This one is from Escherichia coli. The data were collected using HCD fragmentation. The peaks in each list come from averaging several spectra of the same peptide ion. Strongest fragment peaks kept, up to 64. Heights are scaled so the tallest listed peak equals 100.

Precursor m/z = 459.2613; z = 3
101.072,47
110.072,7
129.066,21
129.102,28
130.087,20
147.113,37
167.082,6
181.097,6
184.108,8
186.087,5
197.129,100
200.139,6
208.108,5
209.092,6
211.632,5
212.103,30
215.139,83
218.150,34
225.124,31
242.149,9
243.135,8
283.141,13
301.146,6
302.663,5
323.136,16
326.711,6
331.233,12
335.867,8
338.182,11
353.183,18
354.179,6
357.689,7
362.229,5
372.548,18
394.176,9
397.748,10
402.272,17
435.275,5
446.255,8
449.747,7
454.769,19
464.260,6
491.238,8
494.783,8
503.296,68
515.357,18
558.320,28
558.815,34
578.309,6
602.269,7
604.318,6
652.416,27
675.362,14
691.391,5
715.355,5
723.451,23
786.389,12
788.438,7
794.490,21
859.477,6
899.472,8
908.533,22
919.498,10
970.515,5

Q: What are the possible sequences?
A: EIQPNAAHLALAK - 0.99

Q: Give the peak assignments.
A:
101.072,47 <immonium Q>
110.072,7 <immonium H>
129.066,21 <n/a>
129.102,28 <y1-H2O+>
130.087,20 <y1-NH3+>
147.113,37 <y1+>
167.082,6 <n/a>
181.097,6 <n/a>
184.108,8 <int PN-CO>
186.087,5 <int NA>
197.129,100 <n/a>
200.139,6 <y2-H2O+>
208.108,5 <n/a>
209.092,6 <n/a>
211.632,5 <n/a>
212.103,30 <int PN>
215.139,83 <a2+>
218.150,34 <y2+>
225.124,31 <b2-H2O+>
242.149,9 <int IQ>
243.135,8 <b2+>
283.141,13 <int PNA>
301.146,6 <n/a>
302.663,5 <n/a>
323.136,16 <n/a>
326.711,6 <y6++>
331.233,12 <y3+>
335.867,8 <y10+++>
338.182,11 <n/a>
353.183,18 <b3-H2O+>
354.179,6 <int PNAA>
357.689,7 <n/a>
362.229,5 <y7++>
372.548,18 <n/a>
394.176,9 <n/a>
397.748,10 <y8++>
402.272,17 <y4+>
435.275,5 <int HLAL>
446.255,8 <y9-NH3++>
449.747,7 <n/a>
454.769,19 <y9++>
464.260,6 <n/a>
491.238,8 <int PNAAH>
494.783,8 <y10-NH3++>
503.296,68 <y10++>
515.357,18 <y5+>
558.320,28 <n/a>
558.815,34 <y11-NH3++>
578.309,6 <n/a>
602.269,7 <n/a>
604.318,6 <int PNAAHL>
652.416,27 <y6+>
675.362,14 <n/a>
691.391,5 <n/a>
715.355,5 <n/a>
723.451,23 <y7+>
786.389,12 <n/a>
788.438,7 <n/a>
794.490,21 <y8+>
859.477,6 <n/a>
899.472,8 <n/a>
908.533,22 <y9+>
919.498,10 <n/a>
970.515,5 <n/a>